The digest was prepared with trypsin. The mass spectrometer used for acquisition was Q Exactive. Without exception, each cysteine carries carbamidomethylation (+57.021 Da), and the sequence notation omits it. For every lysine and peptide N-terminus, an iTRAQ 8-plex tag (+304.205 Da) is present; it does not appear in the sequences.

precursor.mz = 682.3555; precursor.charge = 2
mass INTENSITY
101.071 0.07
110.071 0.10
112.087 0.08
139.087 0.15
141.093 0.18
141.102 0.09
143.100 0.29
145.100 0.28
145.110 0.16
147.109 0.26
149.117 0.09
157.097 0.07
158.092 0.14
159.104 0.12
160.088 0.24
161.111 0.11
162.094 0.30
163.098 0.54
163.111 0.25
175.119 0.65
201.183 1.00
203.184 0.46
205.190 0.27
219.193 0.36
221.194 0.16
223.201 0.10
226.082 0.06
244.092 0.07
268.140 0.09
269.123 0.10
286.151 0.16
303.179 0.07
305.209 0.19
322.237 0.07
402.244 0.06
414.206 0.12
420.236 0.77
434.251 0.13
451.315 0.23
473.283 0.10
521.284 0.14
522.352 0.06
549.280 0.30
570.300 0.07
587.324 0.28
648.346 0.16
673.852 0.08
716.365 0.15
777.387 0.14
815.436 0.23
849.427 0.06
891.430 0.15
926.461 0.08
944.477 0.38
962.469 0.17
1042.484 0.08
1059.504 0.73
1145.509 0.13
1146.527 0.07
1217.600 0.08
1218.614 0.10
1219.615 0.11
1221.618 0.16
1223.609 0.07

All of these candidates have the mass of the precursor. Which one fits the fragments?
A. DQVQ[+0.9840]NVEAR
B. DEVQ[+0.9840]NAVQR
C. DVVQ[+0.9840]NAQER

Option B. b and y ions matched: 3 for A, 14 for B and 3 for C.

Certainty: very strong, 99%
Ion assignments: 175.119 = y1 +R; 303.179 = y2 +Q; 402.244 = y3 +V; 473.283 = y4 +A; 587.324 = y5 +N; 716.365 = y6 +Q[+0.9840]; 815.436 = y7 +V; 944.477 = y8 +E; 420.236 = b1 +D; 549.280 = b2 +E; 648.346 = b3 +V; 777.387 = b4 +Q[+0.9840]; 891.430 = b5 +N; 962.469 = b6 +A; 158.092 = y1-NH3; 286.151 = y2-NH3; 570.300 = y5-NH3; 926.461 = y8-H2O; 521.284 = a2; 673.852 = prec-NH3++; 101.071 = imm(Q); 112.087 = imm(R-NH3); 305.209 = tag ion